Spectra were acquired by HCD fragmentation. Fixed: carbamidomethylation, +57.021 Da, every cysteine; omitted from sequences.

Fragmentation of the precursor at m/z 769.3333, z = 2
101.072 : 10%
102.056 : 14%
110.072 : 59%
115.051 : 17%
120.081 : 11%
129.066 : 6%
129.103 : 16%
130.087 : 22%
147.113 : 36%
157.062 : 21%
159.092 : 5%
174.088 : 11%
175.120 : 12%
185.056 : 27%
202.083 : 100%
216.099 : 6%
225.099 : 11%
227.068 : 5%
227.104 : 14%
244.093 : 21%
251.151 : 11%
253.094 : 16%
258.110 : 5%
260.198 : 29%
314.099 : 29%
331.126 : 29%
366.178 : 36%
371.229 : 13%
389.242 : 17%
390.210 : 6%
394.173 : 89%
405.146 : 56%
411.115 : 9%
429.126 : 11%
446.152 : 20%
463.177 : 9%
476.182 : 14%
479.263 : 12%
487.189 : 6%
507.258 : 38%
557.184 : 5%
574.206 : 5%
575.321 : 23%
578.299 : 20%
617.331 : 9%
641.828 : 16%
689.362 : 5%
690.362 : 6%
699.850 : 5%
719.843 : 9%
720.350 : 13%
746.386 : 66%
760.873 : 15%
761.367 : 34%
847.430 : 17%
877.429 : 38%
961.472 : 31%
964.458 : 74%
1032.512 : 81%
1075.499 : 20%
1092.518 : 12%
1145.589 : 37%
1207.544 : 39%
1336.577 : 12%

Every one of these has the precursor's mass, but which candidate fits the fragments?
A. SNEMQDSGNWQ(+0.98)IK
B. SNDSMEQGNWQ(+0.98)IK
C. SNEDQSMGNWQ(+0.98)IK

SNEDQSMGNWQ(+0.98)IK, labeled C.

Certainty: secure, 99%
Peaks accounted for:
  147.11 y1
  260.20 y2
  389.24 y3
  575.32 y4
  689.36 y5
  746.39 y6
  877.43 y7
  964.46 y8
  1092.52 y9
  1207.54 y10
  1336.58 y11
  202.08 b2
  331.13 b3
  446.15 b4
  574.21 b5
  129.10 y1-H2O
  130.09 y1-NH3
  371.23 y3-H2O
  1075.50 y9-NH3
  185.06 b2-NH3
  314.10 b3-NH3
  429.13 b4-NH3
  557.18 b5-NH3
  174.09 a2
  216.10 internal-QS
  244.09 internal-NE
  101.07 imm Q
  102.06 imm E
  159.09 imm W